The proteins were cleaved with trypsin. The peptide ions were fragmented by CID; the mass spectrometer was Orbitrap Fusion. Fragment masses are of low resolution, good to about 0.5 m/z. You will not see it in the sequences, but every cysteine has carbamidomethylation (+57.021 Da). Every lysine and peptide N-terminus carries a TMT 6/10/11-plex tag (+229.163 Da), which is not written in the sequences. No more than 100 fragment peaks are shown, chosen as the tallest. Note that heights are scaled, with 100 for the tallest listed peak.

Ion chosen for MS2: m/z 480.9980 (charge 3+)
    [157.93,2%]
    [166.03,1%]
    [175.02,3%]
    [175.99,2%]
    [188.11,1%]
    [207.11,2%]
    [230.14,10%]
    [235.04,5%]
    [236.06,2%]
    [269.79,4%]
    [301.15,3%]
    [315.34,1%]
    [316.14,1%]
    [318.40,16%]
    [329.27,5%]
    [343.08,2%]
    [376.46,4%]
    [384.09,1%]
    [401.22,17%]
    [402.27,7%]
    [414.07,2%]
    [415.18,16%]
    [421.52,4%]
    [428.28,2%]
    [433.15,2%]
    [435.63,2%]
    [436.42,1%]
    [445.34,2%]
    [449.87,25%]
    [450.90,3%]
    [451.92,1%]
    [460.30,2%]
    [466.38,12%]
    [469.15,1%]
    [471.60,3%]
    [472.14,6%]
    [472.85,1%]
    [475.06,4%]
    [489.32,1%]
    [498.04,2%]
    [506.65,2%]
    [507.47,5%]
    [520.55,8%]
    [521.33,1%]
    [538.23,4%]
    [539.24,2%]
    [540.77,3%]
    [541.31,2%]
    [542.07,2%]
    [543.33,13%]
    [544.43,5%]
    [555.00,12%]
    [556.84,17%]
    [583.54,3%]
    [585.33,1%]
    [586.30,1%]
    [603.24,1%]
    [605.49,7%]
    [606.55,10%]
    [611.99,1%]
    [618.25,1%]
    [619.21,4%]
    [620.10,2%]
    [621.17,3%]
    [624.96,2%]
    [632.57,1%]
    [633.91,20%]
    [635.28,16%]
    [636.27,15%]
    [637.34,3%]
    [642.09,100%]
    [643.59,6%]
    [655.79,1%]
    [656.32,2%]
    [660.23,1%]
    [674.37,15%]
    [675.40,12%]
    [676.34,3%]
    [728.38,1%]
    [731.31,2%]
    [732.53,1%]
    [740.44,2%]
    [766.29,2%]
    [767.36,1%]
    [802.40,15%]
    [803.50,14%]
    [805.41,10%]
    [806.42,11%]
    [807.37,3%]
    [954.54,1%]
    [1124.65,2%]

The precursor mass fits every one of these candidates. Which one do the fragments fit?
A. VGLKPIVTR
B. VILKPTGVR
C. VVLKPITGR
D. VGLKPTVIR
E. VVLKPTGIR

C = VVLKPITGR. For the b and y ions, the match counts are 8 for A, 6 for B, 13 for C, 6 for D and 11 for E.

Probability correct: 99%
Assignments:
mz,ion
175.02,y1
543.33,y5
507.47,y7^2+
556.84,y8^2+
329.27,b1
541.31,b3
449.87,b4^2+
555.00,b6^2+
605.49,b7^2+
633.91,b8^2+
624.96,b8-H2O^2+
475.06,precursor-H2O^3+
544.43,y5 isotope